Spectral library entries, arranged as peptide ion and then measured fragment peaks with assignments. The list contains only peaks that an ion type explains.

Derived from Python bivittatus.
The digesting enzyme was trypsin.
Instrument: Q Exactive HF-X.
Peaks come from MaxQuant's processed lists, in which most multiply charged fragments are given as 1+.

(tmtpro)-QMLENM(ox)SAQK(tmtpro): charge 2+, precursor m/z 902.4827
305.214 : 3064 "intact tag"
405.278 : 1578 "a1"
433.273 : 7042 "b1"
451.320 : 6221 "y1"
536.319 : 1018 "a2"
562.352 : 902 "y2-NH3"
564.313 : 4774 "b2"
579.379 : 2773 "y2"
649.403 : 858 "a3"
650.415 : 2955 "y3"
677.397 : 4198 "b3"
737.448 : 2983 "y4"
778.447 : 575 "a4"
806.440 : 4108 "b4"
820.485 : 1525 "y5-CH4SO"
884.483 : 509 "y5"
892.486 : 2058 "a5"
893.972 : 688 "p-NH3^2+"
920.483 : 2775 "b5"
934.528 : 2156 "y6-CH4SO"
998.525 : 908 "y6"
1003.521 : 1212 "b6-CH4SO"
1063.571 : 1773 "y7-CH4SO"
1067.518 : 592 "b6"
1090.552 : 965 "b7-CH4SO"
1127.566 : 859 "y7"
1154.549 : 476 "b7"
1161.587 : 1019 "b8-CH4SO"
1176.654 : 1132 "y8-CH4SO"
1225.585 : 544 "b8"
1289.648 : 1604 "b9-CH4SO"
1307.693 : 1544 "y9-CH4SO"
1353.650 : 673 "b9"
1371.689 : 703 "y9"
1803.957 : 10000 "p"
Certainty: near certain, 99%

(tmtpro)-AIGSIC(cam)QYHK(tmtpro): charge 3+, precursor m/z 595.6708
110.072 : 4509 "immonium H"
136.076 : 2371 "immonium Y"
273.134 : 400 "internal-YH-CO"
289.097 : 1787 "internal-C(cam)Q"
301.130 : 585 "internal-YH"
305.214 : 2254 "intact tag"
348.257 : 588 "a1"
376.251 : 3237 "b1"
451.320 : 9100 "y1"
489.336 : 2348 "b2"
546.358 : 2384 "b3"
570.369 : 386 "y2-H2O"
588.379 : 10000 "y2"
605.395 : 1067 "a4"
615.379 : 2783 "b4-H2O"
633.389 : 7626 "b4"
718.479 : 1231 "a5"
728.463 : 1696 "b5-H2O"
746.473 : 4351 "b5"
751.443 : 2611 "y3"
862.473 : 1027 "y4-NH3"
878.505 : 1061 "a6"
906.504 : 2099 "b6"
1006.567 : 490 "a7"
1034.563 : 1922 "b7"
1039.533 : 1846 "y5"
1152.613 : 531 "y6"
1169.634 : 577 "a8"
1197.629 : 739 "b8"
1239.646 : 328 "y7"
1296.669 : 960 "y8"
1409.753 : 554 "y9"
1784.996 : 979 "p"
Certainty: near certain, 99%

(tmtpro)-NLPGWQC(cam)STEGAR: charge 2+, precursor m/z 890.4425
158.092 : 545 "y1-NH3"
159.092 : 477 "immonium W"
175.119 : 2612 "y1"
286.151 : 496 "y3-NH3"
303.178 : 3641 "y3"
305.215 : 1640 "intact tag"
391.262 : 928 "a1"
419.257 : 10000 "b1"
432.221 : 427 "y4"
469.220 : 670 "internal-PGWQ"
504.347 : 3641 "a2"
532.342 : 7098 "b2"
533.270 : 566 "y5"
620.300 : 725 "y6"
686.416 : 902 "b4"
780.332 : 1041 "y7"
872.497 : 485 "b5"
881.938 : 899 "p-NH3^2+"
908.390 : 544 "y8"
909.395 : 577 "y8 M+1"
1000.557 : 901 "b6"
1094.467 : 497 "y9"
1160.582 : 386 "b7"
1230.526 : 789 "y11-H2O"
1361.631 : 3364 "y12"
1534.731 : 364 "b11"
Certainty: near certain, 99%

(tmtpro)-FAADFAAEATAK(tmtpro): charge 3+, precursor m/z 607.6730
115.087 : 163 "internal-AA-CO"
120.081 : 7256 "immonium F"
143.082 : 294 "internal-AA"
145.097 : 219 "internal-AT-CO"
155.082 : 284 "internal-AT-H2O"
173.092 : 535 "internal-AT"
183.076 : 326 "internal-AE-H2O"
187.071 : 193 "internal-AD"
201.087 : 1110 "internal-AE"
219.113 : 142 "internal-FA"
235.108 : 167 "internal-DF-CO"
258.108 : 120 "internal-AAD"
263.102 : 111 "internal-DF"
272.124 : 254 "internal-AAE"
305.214 : 559 "intact tag"
334.140 : 109 "internal-ADF"
338.719 : 164 "y4-H2O^2+"
424.287 : 104 "a1"
451.320 : 3577 "y1"
452.283 : 663 "b1"
522.357 : 2227 "y2"
523.320 : 872 "b2"
594.357 : 738 "b3"
605.396 : 107 "y3-H2O"
623.405 : 2018 "y3"
676.431 : 364 "y4-H2O"
694.442 : 952 "y4"
709.384 : 10000 "b4"
805.474 : 202 "y5-H2O"
823.484 : 260 "y5"
828.458 : 372 "a5"
856.452 : 4551 "b5"
876.509 : 170 "y6-H2O"
894.522 : 157 "y6"
899.494 : 173 "a6"
927.489 : 3413 "b6"
998.527 : 905 "b7"
1127.571 : 118 "b8"
Certainty: near certain, 99%